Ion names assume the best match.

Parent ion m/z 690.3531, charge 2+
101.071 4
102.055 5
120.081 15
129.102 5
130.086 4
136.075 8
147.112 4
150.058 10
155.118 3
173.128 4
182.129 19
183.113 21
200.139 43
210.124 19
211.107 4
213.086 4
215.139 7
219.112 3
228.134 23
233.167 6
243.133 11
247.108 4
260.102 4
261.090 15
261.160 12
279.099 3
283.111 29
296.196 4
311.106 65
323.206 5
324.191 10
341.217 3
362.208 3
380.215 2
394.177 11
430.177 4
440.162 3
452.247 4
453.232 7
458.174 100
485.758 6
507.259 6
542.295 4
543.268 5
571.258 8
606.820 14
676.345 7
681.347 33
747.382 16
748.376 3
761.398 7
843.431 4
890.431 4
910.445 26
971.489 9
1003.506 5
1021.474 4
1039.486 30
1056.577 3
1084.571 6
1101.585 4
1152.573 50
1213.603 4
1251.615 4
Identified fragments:
150.06 → y(1)
279.10 → y(2)
676.35 → y(5)
747.38 → y(6)
910.45 → y(7)
1039.49 → y(8)
1152.57 → y(9)
228.13 → b(2)
341.22 → b(3)
261.09 → y(2)-H2O
1021.47 → y(8)-H2O
210.12 → b(2)-H2O
211.11 → b(2)-NH3
323.21 → b(3)-H2O
324.19 → b(3)-NH3
452.25 → b(4)-H2O
453.23 → b(4)-NH3
843.43 → b(7)-NH3
971.49 → b(8)-NH3
485.76 → b(8)-H2O(2+)
1084.57 → b(9)-NH3
542.30 → b(9)-H2O(2+)
606.82 → b(10)-H2O(2+)
101.07 → a(1)
200.14 → a(2)
681.35 → prec-H2O(2+)
215.14 → internal IE-CO
243.13 → internal IE
102.06 → E immonium
136.08 → Y immonium
Sequences that fit:
- QVIEYARQLEM 99%
PTMs: none | Share of listed intensity explained: 50% | Cleavages seen: 7 of 10 | Protein match: 26S proteasome non-ATPase regulatory subunit 8 (PSMD8, P48556) | Species: Homo sapiens | Stretches of unproven order: Q1-V2, R7-L9

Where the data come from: Source species: Homo sapiens. The sample: material: colorectal tissue, microdissected cells (FFPE); clinical group: adenoma. MS/MS fragmentation: HCD.